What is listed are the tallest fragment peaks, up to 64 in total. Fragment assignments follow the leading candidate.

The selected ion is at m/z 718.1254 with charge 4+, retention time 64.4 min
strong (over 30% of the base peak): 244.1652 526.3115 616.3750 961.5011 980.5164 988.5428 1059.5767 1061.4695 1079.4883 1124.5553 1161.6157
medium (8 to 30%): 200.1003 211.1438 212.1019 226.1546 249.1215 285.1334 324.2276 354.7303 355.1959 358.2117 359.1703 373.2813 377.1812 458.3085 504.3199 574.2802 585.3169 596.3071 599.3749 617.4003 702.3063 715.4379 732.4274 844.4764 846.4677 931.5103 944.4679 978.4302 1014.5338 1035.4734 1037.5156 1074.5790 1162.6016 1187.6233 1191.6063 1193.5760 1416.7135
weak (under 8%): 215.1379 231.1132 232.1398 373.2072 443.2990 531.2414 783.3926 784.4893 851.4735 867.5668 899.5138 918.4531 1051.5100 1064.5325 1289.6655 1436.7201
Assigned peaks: 244.1652 (y2) | 526.3115 (b4) | 1161.6157 (y10) | 980.5164 (b8) | 1014.5338 (y9) | 355.1959 (y3-H2O) | 1416.7135 (b12-NH3) | 1191.6063 (b10) | 226.1546 (y2-H2O) | 599.3749 (y5) | 596.3071 (b10^2+) | 899.5138 (y8) | 851.4735 (b7) | 1289.6655 (y11) | 1436.7201 (y12) | 373.2072 (y3) | 784.4893 (y7) | 783.3926 (y13^2+)
Peptide: KIFHPLDEPNLEFQFDDGKLIEPK, 0.99
Calculated monoisotopic mass: 2868.4698 Da
Error: +0.9 ppm
Bond coverage: 14 of 23
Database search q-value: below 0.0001
Measured neutral mass: 2868.472 Da
Residues whose order the peaks leave open: K1-H4, P5-D7, P9-N10, G18-K19, P23-K24

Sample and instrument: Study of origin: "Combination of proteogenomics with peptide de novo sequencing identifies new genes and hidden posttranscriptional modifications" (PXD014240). Sampled organism(s): Sordaria macrospora. The sample: strain: R19027 (wild type); genotype: wild type; genome: PRJNA391581; material: mycelium; time: 7 days; medium: BMM liquid medium; method: trypsin digestion, pH 8. Digestion was done with trypsin.